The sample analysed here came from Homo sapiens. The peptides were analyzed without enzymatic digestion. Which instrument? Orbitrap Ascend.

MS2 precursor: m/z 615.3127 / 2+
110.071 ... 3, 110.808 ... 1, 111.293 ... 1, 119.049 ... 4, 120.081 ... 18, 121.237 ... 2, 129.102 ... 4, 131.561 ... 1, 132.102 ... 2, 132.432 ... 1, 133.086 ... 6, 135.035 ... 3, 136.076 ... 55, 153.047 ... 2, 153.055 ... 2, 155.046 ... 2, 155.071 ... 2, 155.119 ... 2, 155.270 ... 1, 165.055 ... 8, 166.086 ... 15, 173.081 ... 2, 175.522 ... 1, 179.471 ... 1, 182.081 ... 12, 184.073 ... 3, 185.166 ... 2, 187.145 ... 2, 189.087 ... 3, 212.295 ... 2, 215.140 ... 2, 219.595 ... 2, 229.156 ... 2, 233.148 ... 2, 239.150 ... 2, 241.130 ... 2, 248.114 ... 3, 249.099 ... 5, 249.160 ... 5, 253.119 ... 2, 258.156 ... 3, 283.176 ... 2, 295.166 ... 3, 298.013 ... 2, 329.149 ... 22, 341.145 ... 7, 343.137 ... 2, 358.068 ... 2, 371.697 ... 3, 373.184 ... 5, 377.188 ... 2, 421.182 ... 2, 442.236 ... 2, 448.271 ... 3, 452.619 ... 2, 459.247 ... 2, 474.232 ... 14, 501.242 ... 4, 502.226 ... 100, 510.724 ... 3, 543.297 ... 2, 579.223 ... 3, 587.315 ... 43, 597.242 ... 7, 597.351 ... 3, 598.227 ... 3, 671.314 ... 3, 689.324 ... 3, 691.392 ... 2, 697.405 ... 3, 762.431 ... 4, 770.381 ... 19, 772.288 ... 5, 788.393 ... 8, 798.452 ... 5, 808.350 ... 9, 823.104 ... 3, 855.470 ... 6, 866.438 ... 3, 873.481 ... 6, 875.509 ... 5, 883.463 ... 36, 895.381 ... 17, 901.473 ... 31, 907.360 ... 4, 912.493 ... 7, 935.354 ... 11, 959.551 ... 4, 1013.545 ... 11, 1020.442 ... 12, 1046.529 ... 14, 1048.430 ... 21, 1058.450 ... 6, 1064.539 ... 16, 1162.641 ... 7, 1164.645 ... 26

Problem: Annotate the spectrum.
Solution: 120.081 (immonium F); 136.076 (immonium Y); 166.086 (y1+); 189.087 (a2+); 329.149 (y2+); 442.236 (y3+); 671.314 (b6-H2O+); 689.324 (b6+); 697.405 (y5+); 770.381 (b7-H2O+); 788.393 (b7+); 798.452 (y6+); 873.481 (a8+); 883.463 (b8-H2O+); 901.473 (b8+); 912.493 (y7+); 1013.545 (y8+); 1046.529 (b9-H2O+); 1064.539 (b9+)

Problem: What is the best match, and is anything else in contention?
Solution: ESTNTRVLYF
Chance of being right: 0.99